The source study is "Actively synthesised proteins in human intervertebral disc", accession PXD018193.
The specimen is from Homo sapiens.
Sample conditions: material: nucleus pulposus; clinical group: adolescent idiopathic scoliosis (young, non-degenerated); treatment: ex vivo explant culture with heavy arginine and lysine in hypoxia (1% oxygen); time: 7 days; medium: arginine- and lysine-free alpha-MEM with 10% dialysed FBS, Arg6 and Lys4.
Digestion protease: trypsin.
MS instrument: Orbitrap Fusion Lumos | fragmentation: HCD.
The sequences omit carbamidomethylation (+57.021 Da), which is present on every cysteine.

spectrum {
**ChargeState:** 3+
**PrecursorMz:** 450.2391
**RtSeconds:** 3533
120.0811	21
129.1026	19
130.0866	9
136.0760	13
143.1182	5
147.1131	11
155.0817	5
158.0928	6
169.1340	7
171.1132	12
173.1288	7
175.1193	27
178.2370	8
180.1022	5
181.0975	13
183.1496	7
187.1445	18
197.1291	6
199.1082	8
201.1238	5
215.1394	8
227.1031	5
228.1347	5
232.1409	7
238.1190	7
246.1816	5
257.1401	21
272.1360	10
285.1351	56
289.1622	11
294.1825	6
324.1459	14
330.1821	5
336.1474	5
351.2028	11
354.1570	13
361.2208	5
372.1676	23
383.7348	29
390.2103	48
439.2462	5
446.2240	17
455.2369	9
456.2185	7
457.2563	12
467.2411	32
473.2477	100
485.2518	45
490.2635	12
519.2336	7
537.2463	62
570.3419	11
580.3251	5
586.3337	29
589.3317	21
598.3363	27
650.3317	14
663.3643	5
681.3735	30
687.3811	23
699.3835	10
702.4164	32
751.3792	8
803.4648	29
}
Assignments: y1 = 175.1193 | y2 = 289.1622 | y3 = 390.2103 | y4 = 537.2463 | y5 = 650.3317 | y6 = 751.3792 | b2 = 285.1351 | b3 = 372.1676 | b4 = 485.2518 | b5 = 598.3363 | b6 = 699.3835 | y1-NH3 = 158.0928 | y2-NH3 = 272.1360 | y4-CH4SO = 473.2477 | y4-H2O = 519.2336 | y5-CH4SO = 586.3337 | y6-CH4SO = 687.3811 | b3-H2O = 354.1570 | b4-H2O = 467.2411 | b5-H2O = 580.3251 | b6-H2O = 681.3735 | a2 = 257.1401 | a4 = 457.2563 | a5 = 570.3419 | internal-SL-CO = 173.1288 | internal-LT-CO = 187.1445 | internal-LT-H2O = 197.1291 | internal-SL = 201.1238 | internal-LT = 215.1394 | imm(F) = 120.0811
Top hit: HFSLLTIM[Oxidation]TNR (0.99)
Modifications: oxidation on M8; Error: -1.1 ppm; Cleavages seen: 9 of 10; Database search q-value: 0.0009; Source protein: Vitamin D-binding protein (GC, Q3MHN5); Organism: Bos taurus; Observed mass: 1347.695 Da; Residues whose order the peaks leave open: H1-F2